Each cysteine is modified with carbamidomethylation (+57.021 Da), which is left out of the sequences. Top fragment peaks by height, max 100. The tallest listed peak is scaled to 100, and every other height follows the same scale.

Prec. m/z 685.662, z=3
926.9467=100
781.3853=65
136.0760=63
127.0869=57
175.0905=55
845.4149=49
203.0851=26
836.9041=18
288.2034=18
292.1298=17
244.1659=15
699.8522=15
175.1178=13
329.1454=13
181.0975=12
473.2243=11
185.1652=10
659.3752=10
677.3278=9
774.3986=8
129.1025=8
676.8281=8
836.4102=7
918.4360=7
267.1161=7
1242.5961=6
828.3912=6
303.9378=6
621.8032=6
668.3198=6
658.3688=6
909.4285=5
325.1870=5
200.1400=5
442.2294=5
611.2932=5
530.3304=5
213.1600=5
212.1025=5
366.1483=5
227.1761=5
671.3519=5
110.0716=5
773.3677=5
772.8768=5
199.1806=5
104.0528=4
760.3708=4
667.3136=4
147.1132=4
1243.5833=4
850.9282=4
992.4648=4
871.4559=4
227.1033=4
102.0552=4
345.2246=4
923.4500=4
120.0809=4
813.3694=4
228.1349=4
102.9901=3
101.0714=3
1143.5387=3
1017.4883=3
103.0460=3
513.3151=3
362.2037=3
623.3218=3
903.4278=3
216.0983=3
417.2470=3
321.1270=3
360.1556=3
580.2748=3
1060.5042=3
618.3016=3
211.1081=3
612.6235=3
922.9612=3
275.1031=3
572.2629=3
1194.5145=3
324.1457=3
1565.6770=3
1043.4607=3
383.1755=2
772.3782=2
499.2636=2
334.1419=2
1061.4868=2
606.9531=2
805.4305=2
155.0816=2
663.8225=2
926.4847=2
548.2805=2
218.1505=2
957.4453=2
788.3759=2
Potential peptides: {"AMYQYRPQNEDELELR": "near certain"}
Share of listed intensity explained: 59%
Species: Mus musculus
Residues the ladder does not order: P7-Q8, N9-E10
Fragment assignments: imm. Q = 101.0714, imm. E = 102.0552, imm. M = 104.0528, imm. Y = 136.0760, a2+ = 175.0905, y1+ = 175.1178, b2+ = 203.0851, y2+ = 288.2034, int YQ = 292.1298, b3+ = 366.1483, y3+ = 417.2470, y4+ = 530.3304, int YQYR = 611.2932, y14+++ = 618.3016, y10++ = 621.8032, y5+ = 659.3752, y11++ = 699.8522, y12-H2O++ = 772.3782, y12-NH3++ = 772.8768, y6+ = 774.3986, y12++ = 781.3853, b6+ = 813.3694, y13-H2O++ = 836.4102, y13-NH3++ = 836.9041, y13++ = 845.4149, y14-NH3++ = 918.4360, y14++ = 926.9467, y15++ = 992.4648, y8+ = 1017.4883, y10+ = 1242.5961

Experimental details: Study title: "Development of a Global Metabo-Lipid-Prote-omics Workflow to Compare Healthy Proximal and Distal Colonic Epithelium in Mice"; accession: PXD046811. The biological source of the sample is Mus musculus. Sample conditions: genotype: wild type; health: healthy. Cleaved with trypsin. Fragmentation was carried out by HCD, with Q Exactive HF-X as the instrument.